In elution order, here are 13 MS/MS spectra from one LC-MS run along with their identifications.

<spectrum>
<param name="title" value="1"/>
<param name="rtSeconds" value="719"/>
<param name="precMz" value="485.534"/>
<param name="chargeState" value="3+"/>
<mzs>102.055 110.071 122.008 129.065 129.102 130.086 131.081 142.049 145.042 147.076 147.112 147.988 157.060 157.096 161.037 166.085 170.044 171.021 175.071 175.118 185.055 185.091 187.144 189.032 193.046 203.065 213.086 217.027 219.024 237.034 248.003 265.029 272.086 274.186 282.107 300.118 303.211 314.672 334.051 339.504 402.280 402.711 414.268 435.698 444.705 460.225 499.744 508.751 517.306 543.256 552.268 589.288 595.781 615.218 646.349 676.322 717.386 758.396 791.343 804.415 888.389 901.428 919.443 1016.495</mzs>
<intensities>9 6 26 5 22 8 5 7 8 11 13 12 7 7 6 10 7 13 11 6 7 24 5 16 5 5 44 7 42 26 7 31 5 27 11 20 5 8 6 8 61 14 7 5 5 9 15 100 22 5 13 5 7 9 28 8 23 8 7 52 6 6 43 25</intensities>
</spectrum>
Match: C[+45.9877]DSSPDSAEDVRK
Estimated confidence: fairly high
Ion assignments:
102.055	immonium E
122.008	a1
129.102	y1-H2O
130.086	y1-NH3
147.076	internal SS-CO
147.112	y1
157.060	internal SS-H2O
157.096	internal SP-CO
175.071	internal SS
185.055	internal DS-H2O
185.091	internal SP
203.065	internal DS
213.086	internal PD
237.034	a2
265.029	b2
282.107	internal SPD-H2O
300.118	internal SPD
303.211	y2
314.672	y5-H2O++
334.051	b3-H2O
402.280	y3
402.711	y7++
460.225	y8++
499.744	y9-H2O++
508.751	y9++
517.306	y4
543.256	y10-H2O++
552.268	y10++
595.781	y11++
615.218	internal PDSAED
646.349	y5
717.386	y6
804.415	y7
901.428	y8-H2O
919.443	y8
1016.495	y9

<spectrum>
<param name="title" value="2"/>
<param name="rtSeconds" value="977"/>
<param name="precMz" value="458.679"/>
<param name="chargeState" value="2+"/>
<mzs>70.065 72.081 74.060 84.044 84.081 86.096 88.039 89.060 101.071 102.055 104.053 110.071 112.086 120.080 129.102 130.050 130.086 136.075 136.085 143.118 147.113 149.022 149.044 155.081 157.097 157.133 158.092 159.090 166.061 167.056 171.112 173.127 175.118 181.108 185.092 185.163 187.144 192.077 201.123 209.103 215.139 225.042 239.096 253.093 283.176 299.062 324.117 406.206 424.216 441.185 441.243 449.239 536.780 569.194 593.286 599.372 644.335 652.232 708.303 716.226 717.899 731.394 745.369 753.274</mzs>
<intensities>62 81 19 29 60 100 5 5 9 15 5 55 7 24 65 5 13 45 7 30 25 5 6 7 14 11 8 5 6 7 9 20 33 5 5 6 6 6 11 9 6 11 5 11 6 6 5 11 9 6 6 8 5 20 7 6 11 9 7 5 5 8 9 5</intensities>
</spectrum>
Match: VTM[+15.9949]NMC[+45.9877]R
Estimated confidence: fairly high
Ion assignments:
72.081	immonium V
74.060	immonium T
104.053	immonium M
112.086	immonium R-NH3
158.092	y1-NH3
173.127	a2
175.118	y1
201.123	b2
324.117	y2
569.194	y4
652.232	y5-CH4SO
716.226	y5

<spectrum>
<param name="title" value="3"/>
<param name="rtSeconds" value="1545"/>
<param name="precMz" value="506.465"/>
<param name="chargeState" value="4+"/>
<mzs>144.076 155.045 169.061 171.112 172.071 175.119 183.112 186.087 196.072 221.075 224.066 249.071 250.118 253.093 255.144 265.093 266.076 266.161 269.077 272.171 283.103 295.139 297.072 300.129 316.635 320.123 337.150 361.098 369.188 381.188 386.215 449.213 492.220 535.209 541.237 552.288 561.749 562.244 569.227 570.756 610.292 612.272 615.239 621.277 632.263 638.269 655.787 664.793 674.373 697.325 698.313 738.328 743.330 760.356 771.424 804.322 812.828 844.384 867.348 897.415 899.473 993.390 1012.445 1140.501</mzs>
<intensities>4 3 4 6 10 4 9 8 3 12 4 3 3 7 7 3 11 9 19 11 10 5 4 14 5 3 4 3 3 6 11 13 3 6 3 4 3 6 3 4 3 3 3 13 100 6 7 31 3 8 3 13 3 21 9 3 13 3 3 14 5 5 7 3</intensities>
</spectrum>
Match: NGQVC[+45.9877]FSTQDHKPC[+45.9877]NPR
Estimated confidence: fairly high
Ion assignments:
144.076	a2
155.045	b2-NH3
172.071	b2
175.119	y1
186.087	internal GQ
221.075	internal VC[+45.9877]-CO
249.071	internal VC[+45.9877]
253.093	internal DH
255.144	y2-NH3
266.161	internal HK
269.077	internal C[+45.9877]F-CO
272.171	y2
283.103	b3-NH3
297.072	internal C[+45.9877]F
300.129	b3
316.635	y5++
361.098	internal PC[+45.9877]N
369.188	y3-NH3
381.188	b4-H2O
386.215	y3
449.213	y7++
535.209	y4
561.749	y9-H2O++
562.244	y9-NH3++
570.756	y9++
612.272	y10-H2O++
615.239	y5-NH3
621.277	y10++
632.263	y5
655.787	y11-H2O++
664.793	y11++
738.328	y12++
743.330	y6-NH3
760.356	y6
812.828	y13++
897.415	y7
993.390	b9-H2O
1012.445	y8
1140.501	y9

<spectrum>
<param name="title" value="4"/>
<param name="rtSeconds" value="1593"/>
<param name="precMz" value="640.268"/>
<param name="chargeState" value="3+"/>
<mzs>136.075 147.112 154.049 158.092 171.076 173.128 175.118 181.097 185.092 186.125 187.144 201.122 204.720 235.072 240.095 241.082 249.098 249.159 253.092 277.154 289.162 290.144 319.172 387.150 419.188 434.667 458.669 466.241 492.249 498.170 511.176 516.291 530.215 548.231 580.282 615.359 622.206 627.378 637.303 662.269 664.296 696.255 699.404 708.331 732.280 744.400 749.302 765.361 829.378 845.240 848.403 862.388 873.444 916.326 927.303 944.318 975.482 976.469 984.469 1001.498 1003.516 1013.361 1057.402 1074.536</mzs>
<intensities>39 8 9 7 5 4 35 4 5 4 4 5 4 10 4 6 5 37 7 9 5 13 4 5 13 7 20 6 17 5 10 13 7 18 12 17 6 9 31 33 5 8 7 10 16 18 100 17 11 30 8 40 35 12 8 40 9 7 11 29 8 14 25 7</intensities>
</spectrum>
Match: C[+45.9877]GQEEHDVLLSNEEDR
Estimated confidence: fairly high
Ion assignments:
158.092	y1-NH3
173.128	internal LS-CO
175.118	y1
201.122	internal LS
253.092	internal HD
290.144	y2
387.150	internal QEE
419.188	y3
511.176	internal EEHD
530.215	y4-H2O
548.231	y4
662.269	y5
732.280	y6-NH3
749.302	y6
845.240	b7
862.388	y7
916.326	a8
927.303	b8-NH3
944.318	b8
975.482	y8
1057.402	b9
1074.536	y9

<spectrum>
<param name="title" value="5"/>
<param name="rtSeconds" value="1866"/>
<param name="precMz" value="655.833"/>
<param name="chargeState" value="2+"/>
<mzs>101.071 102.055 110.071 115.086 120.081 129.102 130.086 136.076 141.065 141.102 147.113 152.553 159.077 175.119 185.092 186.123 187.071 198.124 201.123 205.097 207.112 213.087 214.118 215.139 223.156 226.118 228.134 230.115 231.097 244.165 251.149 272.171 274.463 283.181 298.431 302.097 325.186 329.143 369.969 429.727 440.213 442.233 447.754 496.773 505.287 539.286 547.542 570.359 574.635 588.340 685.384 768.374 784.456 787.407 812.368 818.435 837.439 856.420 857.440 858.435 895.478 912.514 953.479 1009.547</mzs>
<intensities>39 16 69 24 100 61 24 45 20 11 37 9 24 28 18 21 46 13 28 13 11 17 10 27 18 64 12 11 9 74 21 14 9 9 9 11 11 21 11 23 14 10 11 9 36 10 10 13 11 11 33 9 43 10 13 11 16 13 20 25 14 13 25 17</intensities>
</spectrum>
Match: GEDPQVDVNLPK
Estimated confidence: high
Ion assignments:
101.071	immonium Q
102.055	immonium E
129.102	y1-H2O
130.086	y1-NH3
147.113	y1
159.077	a2
187.071	b2
244.165	y2
302.097	b3
325.186	internal PQV
329.143	internal DVN
440.213	internal DPQV
442.233	internal QVDV
447.754	y8-H2O++
496.773	y9-NH3++
505.287	y9++
570.359	y5
685.384	y6
784.456	y7
895.478	y8-NH3
912.514	y8

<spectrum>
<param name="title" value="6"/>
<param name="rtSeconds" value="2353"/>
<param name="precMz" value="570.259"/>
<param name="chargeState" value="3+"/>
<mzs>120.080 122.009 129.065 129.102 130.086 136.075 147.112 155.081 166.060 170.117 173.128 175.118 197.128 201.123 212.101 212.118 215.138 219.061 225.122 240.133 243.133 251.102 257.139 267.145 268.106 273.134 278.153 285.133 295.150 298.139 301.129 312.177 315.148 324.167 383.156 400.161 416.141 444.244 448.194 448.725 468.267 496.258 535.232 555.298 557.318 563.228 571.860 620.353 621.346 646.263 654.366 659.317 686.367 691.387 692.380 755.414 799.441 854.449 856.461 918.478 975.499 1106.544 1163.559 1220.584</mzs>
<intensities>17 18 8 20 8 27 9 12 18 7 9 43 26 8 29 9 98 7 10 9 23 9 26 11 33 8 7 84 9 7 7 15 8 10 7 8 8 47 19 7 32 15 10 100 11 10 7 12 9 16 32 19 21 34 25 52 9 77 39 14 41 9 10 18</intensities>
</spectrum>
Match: EIC[+45.9877]PGGMGYTVSGVHR
Estimated confidence: fairly high
Ion assignments:
136.075	immonium Y
155.081	internal PG
173.128	internal TV-CO
175.118	y1
201.123	internal TV
212.101	internal PGG
215.138	a2
225.122	b2-H2O
243.133	b2
278.153	y5++
295.150	y2-NH3
312.177	y2
400.161	internal PGGMG
468.267	y4
555.298	y5
563.228	internal PGGMGY
654.366	y6
659.317	y13++
755.414	y7
918.478	y8
975.499	y9
1106.544	y10
1163.559	y11
1220.584	y12
Likely also present: FHYAFALNR, 2+, precursor 569.79. Ions: b2 285.133, b3 448.194, y5 620.353, y6 691.387, y7 854.449

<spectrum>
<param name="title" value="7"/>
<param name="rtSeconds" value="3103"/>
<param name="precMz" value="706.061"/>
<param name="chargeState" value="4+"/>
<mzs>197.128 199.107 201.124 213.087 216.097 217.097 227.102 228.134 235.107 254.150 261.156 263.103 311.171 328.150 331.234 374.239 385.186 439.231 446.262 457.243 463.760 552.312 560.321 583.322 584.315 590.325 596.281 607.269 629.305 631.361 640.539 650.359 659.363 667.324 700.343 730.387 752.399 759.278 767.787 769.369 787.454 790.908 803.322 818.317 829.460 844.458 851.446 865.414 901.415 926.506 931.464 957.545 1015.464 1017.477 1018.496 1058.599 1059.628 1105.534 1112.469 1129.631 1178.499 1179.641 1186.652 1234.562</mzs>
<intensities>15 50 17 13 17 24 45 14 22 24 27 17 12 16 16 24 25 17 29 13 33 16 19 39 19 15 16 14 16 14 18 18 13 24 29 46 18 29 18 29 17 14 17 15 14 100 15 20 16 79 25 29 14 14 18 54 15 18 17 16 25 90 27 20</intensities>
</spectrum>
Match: FDPETNSDDAC[+45.9877]TYHPGVPVFHDALK
Estimated confidence: fairly high
Ion assignments:
235.107	a2
254.150	internal PGV
263.103	b2
328.150	internal PET
331.234	y3
446.262	y4
463.760	y8++
583.322	y5
590.325	y11++
596.281	internal PVFHD
640.539	y23++++
667.324	internal PVFHDA
730.387	y6
790.908	y14++
829.460	y7
865.414	y15++
926.506	y8
1179.641	y11

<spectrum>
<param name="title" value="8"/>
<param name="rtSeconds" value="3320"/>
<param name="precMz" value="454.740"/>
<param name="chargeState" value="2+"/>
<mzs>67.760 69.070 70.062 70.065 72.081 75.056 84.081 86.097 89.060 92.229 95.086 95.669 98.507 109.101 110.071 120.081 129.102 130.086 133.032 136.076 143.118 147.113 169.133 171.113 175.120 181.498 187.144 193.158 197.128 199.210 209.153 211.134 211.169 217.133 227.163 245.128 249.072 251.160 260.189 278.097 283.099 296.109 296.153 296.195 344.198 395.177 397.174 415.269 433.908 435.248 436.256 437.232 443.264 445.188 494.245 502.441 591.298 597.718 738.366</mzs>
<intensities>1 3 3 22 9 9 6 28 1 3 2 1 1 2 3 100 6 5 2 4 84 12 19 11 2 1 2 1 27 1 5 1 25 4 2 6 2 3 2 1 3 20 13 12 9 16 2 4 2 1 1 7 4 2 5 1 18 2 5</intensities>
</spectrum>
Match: GIFPVVC[+45.9877]K
Estimated confidence: fairly high
Ion assignments:
70.065	immonium P
72.081	immonium V
84.081	immonium K-NH3
86.097	immonium L/I
120.081	immonium F
129.102	y1-H2O
130.086	y1-NH3
143.118	a2
147.113	y1
169.133	internal PV-CO
171.113	b2
197.128	internal PV
217.133	internal FP-CO
245.128	internal FP
249.072	internal VC[+45.9877]
278.097	y2-H2O
296.109	y2
296.153	y5++
296.195	internal PVV
344.198	internal FPV
395.177	y3
443.264	internal FPVV
494.245	y4
591.298	y5
738.366	y6

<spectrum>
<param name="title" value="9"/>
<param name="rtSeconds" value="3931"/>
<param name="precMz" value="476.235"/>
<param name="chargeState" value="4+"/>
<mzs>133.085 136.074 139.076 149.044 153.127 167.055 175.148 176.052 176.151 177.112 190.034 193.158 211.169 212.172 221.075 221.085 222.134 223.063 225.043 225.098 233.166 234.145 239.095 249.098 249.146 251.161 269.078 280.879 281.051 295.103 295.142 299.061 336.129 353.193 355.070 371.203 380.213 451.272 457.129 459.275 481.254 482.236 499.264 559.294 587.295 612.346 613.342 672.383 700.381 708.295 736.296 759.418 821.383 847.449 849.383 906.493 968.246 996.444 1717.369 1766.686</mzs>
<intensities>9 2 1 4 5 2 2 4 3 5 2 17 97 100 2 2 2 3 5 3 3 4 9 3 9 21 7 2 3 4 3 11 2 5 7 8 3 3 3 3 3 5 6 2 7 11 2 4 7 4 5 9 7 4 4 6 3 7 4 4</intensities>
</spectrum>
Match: FC[+45.9877]ADRPFLFFIQHSK
Estimated confidence: fairly high
Ion assignments:
234.145	y2
269.078	a2
353.193	y3-H2O
371.203	y3
380.213	y6++
481.254	y4-H2O
482.236	y4-NH3
499.264	y4
612.346	y5
708.295	a6
736.296	b6
759.418	y6
906.493	y7
996.444	b8

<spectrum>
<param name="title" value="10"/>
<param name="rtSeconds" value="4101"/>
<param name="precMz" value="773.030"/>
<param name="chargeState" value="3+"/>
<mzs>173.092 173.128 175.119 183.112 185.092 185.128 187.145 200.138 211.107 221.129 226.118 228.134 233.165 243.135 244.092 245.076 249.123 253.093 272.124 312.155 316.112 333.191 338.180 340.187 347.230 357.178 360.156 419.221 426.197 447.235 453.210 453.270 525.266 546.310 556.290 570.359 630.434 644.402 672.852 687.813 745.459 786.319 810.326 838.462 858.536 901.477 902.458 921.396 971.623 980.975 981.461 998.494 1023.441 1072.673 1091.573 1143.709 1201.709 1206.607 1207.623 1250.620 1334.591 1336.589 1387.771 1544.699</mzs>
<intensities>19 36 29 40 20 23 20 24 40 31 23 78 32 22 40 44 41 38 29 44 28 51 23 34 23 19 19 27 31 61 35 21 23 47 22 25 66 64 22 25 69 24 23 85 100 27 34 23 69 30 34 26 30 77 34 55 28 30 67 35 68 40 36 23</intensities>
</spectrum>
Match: LNEASFLAHPDVNVC[+45.9877]DVNWK
Estimated confidence: fairly high
Ion assignments:
200.138	a2
211.107	b2-NH3
228.134	b2
333.191	y2
357.178	b3
447.235	y3
546.310	y4
810.326	y6
980.975	y17++
1023.441	y8
1334.591	y11

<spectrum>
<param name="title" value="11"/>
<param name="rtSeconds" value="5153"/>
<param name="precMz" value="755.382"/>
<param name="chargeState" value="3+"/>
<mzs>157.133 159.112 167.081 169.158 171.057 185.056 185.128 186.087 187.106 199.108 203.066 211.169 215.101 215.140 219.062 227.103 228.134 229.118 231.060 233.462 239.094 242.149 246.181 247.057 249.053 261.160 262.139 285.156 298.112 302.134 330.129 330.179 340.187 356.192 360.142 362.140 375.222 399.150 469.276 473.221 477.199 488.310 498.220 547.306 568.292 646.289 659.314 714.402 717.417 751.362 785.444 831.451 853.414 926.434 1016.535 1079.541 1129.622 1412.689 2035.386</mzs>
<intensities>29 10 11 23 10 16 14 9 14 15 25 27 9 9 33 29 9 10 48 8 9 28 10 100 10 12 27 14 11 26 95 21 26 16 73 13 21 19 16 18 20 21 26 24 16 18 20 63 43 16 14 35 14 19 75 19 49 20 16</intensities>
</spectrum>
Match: DDVFLSVPC[+45.9877]ILGQNGISDVVK
Estimated confidence: fairly high
Ion assignments:
203.066	a2
231.060	b2
246.181	y2
285.156	internal NGI
302.134	a3
330.129	b3
360.142	internal PC[+45.9877]I
473.221	internal PC[+45.9877]IL
477.199	b4
547.306	y5
659.314	b6-H2O
717.417	y7
831.451	y8
1016.535	y10
1129.622	y11

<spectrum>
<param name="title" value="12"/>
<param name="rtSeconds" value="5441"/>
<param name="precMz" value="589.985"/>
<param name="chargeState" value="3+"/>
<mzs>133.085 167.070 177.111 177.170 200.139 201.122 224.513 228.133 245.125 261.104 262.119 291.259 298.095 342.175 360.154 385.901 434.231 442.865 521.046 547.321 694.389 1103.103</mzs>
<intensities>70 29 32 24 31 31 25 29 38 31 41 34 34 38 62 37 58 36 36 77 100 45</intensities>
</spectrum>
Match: NLNFIPFDIFITASR
Estimated confidence: fairly high
Ion assignments:
200.139	a2
228.133	b2
245.125	y2-NH3
342.175	b3
360.154	internal PFD
434.231	y4
547.321	y5
694.389	y6

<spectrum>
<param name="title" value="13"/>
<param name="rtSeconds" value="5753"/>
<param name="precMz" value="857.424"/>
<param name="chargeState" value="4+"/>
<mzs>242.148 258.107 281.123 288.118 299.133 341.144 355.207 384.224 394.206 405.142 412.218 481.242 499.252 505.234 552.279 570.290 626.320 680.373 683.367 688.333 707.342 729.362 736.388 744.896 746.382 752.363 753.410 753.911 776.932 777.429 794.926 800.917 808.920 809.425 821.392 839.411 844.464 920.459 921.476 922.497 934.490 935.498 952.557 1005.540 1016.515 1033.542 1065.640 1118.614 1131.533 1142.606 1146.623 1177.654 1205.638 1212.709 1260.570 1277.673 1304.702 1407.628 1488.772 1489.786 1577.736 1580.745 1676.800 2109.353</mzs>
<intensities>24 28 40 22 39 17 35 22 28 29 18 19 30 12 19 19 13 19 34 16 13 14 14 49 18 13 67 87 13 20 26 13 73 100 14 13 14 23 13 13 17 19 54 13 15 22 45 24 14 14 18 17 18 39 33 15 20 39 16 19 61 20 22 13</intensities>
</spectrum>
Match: FQSAAIGALQEASEAYLVGLFEDTNLC[+45.9877]AIHAK
Estimated confidence: fairly high
Ion assignments:
355.207	y3
505.234	b5
688.333	y6
729.362	b8-NH3
746.382	b8
752.363	y13-NH3++
1016.515	y9
1131.533	y10
1260.570	y11
1407.628	y12
1577.736	y14
1676.800	y15

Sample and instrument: This one is from Canis lupus familiaris. The study asks how oncogenic hepatocytes trigger cell competition through FGF21, and whether S-nitrosylation of ASK1 drives this. This proteomics run maps S-nitrosylated cysteines on FLAG-tagged canine ASK1 from MDCK cells after tetracycline-induced Scrib knockdown. Conditions of this sample: strain: MDCK; material: cells; genotype: FLAG-tagged ASK1 stable expression with tetracycline-inducible Scrib shRNA; extract: biotin switch, anti-FLAG immunoprecipitation of ASK1, trypsin digest. Protease: trypsin. Mass spectrometer used: Q Exactive.